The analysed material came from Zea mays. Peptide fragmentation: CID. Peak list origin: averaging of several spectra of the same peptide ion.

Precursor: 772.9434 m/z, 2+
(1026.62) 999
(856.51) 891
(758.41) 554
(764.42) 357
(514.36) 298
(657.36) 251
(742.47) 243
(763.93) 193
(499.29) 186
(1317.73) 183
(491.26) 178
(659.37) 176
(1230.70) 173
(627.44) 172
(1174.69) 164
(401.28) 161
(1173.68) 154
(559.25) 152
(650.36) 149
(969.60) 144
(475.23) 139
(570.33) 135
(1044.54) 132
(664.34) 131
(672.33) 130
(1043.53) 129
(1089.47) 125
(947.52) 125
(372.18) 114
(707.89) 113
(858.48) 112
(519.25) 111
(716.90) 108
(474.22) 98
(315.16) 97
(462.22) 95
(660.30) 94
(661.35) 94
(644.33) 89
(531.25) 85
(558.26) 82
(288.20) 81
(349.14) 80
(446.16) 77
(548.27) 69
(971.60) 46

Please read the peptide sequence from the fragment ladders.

The precursor is at m/z 772.9434, its charge is 2+, and its neutral mass is 1543.872 Da.

y series, C-terminal residue first, counted from water plus a proton (19.018):
y2 288.20: +269.18 = a gap that fits L/I + R (order open)
y3 401.28: +113.08 = L/I
y4 514.36: +113.08 = L/I
y5 627.44: +113.08 = L/I
y6 742.47: +115.03 = D
y7 856.51: +114.04 = N
y8 969.60: +113.09 = L/I
y9 1026.62: +57.02 = G
y10 1173.68: +147.06 = F
y11 1230.70: +57.02 = G
y12 1317.73: +87.03 = S
MH+ - last y ion: 227.15 = a gap that fits A + R, or K + V (order open)

b series, read from the N-terminus, starting from a proton (1.007):
b(n) 315.16: +314.15 = a gap that fits Q + W (order open)
b(n) 372.18: +57.02 = G
b(n) 519.25: +147.07 = F

From these steps alone: {227.15}SGFGLNDLLL{269.18}. Any L could be I.

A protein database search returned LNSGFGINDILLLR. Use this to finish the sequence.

227.15: LN, 227.127 by calculation
269.18: LR, 269.185 by calculation
Total: 1543.872 Da calculated, 1543.872 Da from the precursor.

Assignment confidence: 99%
Fragment ions: 288.20 y2 | 315.16 b3 | 349.14 internal SGFG | 372.18 b4 | 401.28 y3 | 491.26 a5 | 514.36 y4 | 519.25 b5 | 558.26 b6-H2O | 559.25 b6-NH3 | 627.44 y5 | 650.36 y12-H2O²⁺ | 659.37 y12²⁺ | 672.33 b7-NH3 | 707.89 y13-NH3²⁺ | 742.47 y6 | 763.93 parent-H2O²⁺ | 764.42 parent-NH3²⁺ | 856.51 y7 | 969.60 y8 | 1026.62 y9 | 1173.68 y10 | 1174.69 y10 iso1 | 1230.70 y11 | 1317.73 y12